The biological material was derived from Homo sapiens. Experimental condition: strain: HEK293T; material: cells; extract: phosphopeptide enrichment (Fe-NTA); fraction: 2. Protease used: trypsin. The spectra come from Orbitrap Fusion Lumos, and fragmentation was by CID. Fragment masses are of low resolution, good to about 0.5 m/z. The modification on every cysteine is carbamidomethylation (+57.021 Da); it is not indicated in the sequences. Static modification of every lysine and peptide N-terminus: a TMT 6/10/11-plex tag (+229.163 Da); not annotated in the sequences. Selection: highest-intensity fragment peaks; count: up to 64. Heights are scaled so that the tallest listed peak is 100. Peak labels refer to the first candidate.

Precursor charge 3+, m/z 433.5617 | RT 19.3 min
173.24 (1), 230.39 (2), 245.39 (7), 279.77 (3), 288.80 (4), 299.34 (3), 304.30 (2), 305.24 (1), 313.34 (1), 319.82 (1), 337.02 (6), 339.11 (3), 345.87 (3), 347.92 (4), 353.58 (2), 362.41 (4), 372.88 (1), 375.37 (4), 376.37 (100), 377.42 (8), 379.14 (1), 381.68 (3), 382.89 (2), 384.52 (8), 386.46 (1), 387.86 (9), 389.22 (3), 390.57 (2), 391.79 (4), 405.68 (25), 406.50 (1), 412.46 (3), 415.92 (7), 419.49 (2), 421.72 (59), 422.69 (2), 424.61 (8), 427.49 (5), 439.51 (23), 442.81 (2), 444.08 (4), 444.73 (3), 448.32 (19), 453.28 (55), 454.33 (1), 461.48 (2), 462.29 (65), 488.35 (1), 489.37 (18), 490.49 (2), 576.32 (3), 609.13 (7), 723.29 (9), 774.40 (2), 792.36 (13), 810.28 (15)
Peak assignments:
- 376.37: y1
- 489.37: y2
- 576.32: y3
- 288.80: y3++
- 345.87: y4++
- 609.13: b3
- 723.29: b4
- 810.28: b5
- 405.68: b5++
- 462.29: b6++
- 792.36: b5-H2O
- 453.28: b6-H2O++
- 377.42: y1 isotope
- 490.49: y2 isotope
Leading candidate: S(+79.97)PDNSIK
Confidence in the match: 0.60
Not ruled out: nothing close